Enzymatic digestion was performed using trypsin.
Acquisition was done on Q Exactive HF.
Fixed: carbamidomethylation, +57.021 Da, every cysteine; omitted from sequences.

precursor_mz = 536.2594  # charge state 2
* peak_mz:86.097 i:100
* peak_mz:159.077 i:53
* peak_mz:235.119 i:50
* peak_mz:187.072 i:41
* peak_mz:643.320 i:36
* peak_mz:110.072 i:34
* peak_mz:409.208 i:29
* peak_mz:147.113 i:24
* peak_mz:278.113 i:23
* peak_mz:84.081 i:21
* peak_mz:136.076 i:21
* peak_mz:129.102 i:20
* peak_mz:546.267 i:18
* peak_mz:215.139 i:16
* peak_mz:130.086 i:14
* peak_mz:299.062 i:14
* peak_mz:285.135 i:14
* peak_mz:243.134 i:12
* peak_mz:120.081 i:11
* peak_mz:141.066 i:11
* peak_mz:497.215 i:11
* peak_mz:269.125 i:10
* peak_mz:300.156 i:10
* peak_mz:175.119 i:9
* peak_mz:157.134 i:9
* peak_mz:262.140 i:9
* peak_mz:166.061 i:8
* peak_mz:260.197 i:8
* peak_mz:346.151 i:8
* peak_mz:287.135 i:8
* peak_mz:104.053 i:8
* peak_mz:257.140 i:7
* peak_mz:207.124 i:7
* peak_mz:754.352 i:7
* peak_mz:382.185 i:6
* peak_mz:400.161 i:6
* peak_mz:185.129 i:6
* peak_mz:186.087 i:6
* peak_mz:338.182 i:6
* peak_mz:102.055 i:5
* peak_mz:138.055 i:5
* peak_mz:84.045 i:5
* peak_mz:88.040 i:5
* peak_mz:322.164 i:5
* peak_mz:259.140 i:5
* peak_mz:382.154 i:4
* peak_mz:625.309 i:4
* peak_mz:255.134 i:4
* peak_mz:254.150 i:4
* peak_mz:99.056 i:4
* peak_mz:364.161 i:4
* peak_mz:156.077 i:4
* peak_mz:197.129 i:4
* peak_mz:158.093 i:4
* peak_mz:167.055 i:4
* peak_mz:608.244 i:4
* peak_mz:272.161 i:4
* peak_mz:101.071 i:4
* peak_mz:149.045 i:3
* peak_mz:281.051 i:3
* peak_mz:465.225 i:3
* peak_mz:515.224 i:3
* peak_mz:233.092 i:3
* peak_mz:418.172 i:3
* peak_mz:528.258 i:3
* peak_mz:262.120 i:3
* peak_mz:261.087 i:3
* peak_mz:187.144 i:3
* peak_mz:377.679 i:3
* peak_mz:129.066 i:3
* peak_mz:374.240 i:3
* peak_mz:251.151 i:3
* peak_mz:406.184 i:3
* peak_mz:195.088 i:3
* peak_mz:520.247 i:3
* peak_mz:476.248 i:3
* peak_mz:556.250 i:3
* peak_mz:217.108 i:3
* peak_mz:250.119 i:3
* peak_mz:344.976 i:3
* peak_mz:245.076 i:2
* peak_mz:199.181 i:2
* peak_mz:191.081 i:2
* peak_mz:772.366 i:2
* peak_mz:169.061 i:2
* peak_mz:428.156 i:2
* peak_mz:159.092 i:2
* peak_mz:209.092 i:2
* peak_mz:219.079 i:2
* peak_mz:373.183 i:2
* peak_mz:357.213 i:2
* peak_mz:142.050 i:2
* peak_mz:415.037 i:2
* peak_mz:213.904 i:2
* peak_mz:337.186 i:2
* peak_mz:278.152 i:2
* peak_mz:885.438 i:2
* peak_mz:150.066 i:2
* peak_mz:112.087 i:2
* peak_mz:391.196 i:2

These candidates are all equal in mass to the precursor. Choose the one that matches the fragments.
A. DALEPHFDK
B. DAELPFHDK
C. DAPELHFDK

A; DALEPHFDK. Series b and y, matched ions: 9 for A, 7 for B and 6 for C.

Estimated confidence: firm
Assignments: 84.045: immonium E-H2O, 84.081: immonium K-NH3, 86.097: immonium L/I, 88.040: a1, 102.055: immonium E, 110.072: immonium H, 120.081: immonium F, 129.102: y1-H2O, 130.086: y1-NH3, 147.113: y1, 157.134: internal-AL-CO, 159.077: a2, 169.061: b2-H2O, 185.129: internal-AL, 187.072: b2, 207.124: internal-PH-CO, 215.139: internal-LE-CO, 235.119: internal-PH, 243.134: internal-LE, 257.140: internal-HF-CO, 262.140: y2, 272.161: a3, 285.135: internal-HF, 300.156: b3, 322.164: y5++, 346.151: internal-EPH-H2O, 364.161: internal-EPH, 377.679: y6-H2O++, 382.185: internal-PHF, 391.196: y3-H2O, 400.161: internal-HFD, 409.208: y3, 497.215: internal-PHFD, 528.258: y4-H2O, 546.267: y4, 625.309: y5-H2O, 643.320: y5, 754.352: y6-H2O, 772.366: y6